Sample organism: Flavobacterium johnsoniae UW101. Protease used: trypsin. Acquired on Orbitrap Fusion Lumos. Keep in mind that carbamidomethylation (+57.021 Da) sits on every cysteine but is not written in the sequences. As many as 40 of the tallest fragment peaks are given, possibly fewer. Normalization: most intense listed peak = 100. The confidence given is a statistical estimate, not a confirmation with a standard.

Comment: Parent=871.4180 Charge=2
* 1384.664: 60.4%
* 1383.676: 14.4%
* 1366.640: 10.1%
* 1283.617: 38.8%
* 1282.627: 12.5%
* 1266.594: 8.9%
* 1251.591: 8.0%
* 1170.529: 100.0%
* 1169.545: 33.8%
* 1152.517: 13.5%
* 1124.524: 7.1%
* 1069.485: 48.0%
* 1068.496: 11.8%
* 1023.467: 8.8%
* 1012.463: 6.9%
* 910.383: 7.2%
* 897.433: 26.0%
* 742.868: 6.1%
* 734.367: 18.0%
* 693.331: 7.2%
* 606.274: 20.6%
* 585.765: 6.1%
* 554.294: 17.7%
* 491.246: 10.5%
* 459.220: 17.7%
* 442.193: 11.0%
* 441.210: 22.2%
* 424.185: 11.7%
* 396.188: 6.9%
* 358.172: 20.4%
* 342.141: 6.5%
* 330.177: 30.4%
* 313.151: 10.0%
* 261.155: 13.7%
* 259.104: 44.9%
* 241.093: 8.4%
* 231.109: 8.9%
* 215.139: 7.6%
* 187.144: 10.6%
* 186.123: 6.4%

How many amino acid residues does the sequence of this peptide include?
The peptide is 16 residues long.

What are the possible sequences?
GSNVTITGN(deam)YKDTENK [99%]

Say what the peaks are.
{"261.16": "y2", "491.25": "y4", "606.27": "y5", "734.37": "y6", "897.43": "y7", "1012.46": "y8", "1069.49": "y9", "1170.53": "y10", "585.77": "y10^2+", "1283.62": "y11", "1384.66": "y12", "259.10": "b3", "358.17": "b4", "459.22": "b5", "1251.59": "b12", "1152.52": "y10-18", "1266.59": "y11-17", "1366.64": "y12-18", "241.09": "b3-18", "441.21": "b5-18", "442.19": "b5-17", "554.29": "b6-18", "231.11": "a3", "330.18": "a4", "187.14": "internal TI-28", "215.14": "internal TI"}

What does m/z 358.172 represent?
The ion b4 accounts for m/z 358.172: the first 4 residues (GSNV), charge 1+.

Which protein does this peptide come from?
LVIVD repeat protein (Fjoh_2960, A5FFN4), residues 523 to 538.

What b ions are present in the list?
b3, b4, b5 and b12.